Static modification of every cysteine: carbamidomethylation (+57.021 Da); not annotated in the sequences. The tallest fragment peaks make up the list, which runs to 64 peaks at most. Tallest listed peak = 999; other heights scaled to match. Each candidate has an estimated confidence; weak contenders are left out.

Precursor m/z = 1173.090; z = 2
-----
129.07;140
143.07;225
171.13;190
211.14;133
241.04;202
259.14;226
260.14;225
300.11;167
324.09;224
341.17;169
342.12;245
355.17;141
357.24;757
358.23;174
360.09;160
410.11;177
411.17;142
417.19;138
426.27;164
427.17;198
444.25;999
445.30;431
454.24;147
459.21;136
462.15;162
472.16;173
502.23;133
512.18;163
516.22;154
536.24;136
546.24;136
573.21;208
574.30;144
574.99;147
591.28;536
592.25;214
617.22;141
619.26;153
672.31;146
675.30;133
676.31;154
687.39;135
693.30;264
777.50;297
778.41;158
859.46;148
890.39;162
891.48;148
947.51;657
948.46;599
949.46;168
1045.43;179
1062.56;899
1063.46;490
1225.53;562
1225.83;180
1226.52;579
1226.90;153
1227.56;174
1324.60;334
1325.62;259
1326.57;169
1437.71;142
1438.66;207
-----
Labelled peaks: [(129.07, "y1-H2O"), (143.07, "a2"), (171.13, "b2"), (260.14, "y2"), (300.11, "b3"), (357.24, "y3"), (358.23, "y3 isotope"), (426.27, "y4-H2O"), (427.17, "y4-NH3"), (444.25, "y4"), (502.23, "a5"), (512.18, "b5-H2O"), (591.28, "y5"), (592.25, "y5 isotope"), (675.30, "b6-H2O"), (693.30, "b6"), (777.50, "y6"), (778.41, "y6 isotope"), (890.39, "b8-H2O or y7"), (947.51, "y8"), (1045.43, "y9-NH3"), (1062.56, "y9"), (1063.46, "y9 isotope"), (1225.53, "y10"), (1324.60, "y11"), (1325.62, "y11 isotope"), (1437.71, "y12"), (1438.66, "b13-NH3")]
Peptide candidates:
#1 GIEETYSQLVYN(deam)GLWFSPLK 85%
PTMs: deamidation on N12; Elemental formula: C111H161N23O33; Intensity explained: 56%; Bond coverage: 13 of 19; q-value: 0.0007; Protein's organism: Trichodesmium erythraeum; Neutral mass: 2344.165 Da; Order not shown by the fragments: G1-I2, E4-Y6, S7-Q8, G13-L14, L19-K20

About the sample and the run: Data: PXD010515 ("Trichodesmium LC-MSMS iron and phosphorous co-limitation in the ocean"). The sample under study is from Trichodesmium erythraeum IMS101. The sample: strain: IMS101. The proteins underwent trypsin digestion. Mass spectrometer: Orbitrap Fusion. Low-resolution MS/MS; allow 0.5 m/z on fragment masses.